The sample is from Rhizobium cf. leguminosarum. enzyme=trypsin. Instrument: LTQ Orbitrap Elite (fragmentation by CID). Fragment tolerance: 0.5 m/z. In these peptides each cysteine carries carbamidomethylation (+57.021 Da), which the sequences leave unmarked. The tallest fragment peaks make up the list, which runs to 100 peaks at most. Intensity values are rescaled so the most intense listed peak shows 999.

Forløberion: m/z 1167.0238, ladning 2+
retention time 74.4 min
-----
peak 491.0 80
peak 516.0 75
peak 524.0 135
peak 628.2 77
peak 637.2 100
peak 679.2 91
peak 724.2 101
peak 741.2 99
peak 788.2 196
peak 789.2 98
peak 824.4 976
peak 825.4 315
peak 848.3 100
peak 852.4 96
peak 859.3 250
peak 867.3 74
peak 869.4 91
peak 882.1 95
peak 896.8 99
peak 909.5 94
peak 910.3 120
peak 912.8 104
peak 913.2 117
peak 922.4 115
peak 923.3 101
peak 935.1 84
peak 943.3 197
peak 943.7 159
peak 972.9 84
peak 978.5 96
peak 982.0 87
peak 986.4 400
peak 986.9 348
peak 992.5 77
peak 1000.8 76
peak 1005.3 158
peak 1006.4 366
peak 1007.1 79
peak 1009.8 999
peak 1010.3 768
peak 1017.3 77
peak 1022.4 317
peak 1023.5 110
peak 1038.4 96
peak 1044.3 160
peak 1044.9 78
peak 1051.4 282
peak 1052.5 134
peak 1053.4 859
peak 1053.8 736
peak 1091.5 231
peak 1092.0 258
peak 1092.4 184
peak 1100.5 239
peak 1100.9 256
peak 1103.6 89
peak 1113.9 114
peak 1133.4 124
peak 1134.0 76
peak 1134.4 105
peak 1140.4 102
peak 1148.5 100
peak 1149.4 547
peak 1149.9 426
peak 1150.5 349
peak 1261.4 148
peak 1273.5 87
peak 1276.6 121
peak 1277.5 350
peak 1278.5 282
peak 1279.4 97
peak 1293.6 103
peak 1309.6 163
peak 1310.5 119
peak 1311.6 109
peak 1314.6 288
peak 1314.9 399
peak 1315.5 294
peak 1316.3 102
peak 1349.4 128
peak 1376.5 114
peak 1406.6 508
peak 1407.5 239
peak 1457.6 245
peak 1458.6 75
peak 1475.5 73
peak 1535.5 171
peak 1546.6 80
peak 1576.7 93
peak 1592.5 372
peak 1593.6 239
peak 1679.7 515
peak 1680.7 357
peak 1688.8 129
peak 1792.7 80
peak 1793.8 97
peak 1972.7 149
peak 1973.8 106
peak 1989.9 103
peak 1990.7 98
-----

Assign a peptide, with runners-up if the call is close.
{"QVSPELSGEGAQQYACHFPLD": 0.99}

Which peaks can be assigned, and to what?
1009.8 y18++, 1053.4 y19++, 1679.7 y15+, 1406.6 y12+, 1592.5 y14+, 1680.7 y15+ M+1, 1150.5 y9+, 1022.4 y8+, 1278.5 y10+, 859.3 y7+, 1457.6 b14-NH3+, 1407.5 y12+ M+1, 1593.6 y14+ M+1, 788.2 y6+, 1535.5 y13+, 1972.7 b18-NH3+, 1349.4 y11+, 1133.4 y9-NH3+, 910.3 b9-NH3+, 1023.5 y8+ M+1, 1973.8 b18-NH3+ M+1, 1293.6 b13-H2O+, 1989.9 b18+, 637.2 b6-NH3+, 741.2 b7+, 896.8 y16++, 789.2 y6+ M+1, 1990.7 b18+ M+1, 1279.4 y10+ M+1, 1793.8 y16+ M+1, 1038.4 b11-NH3+, 1792.7 y16+, 628.2 y5+, 1000.8 y18-H2O++, 1458.6 b14-NH3+ M+1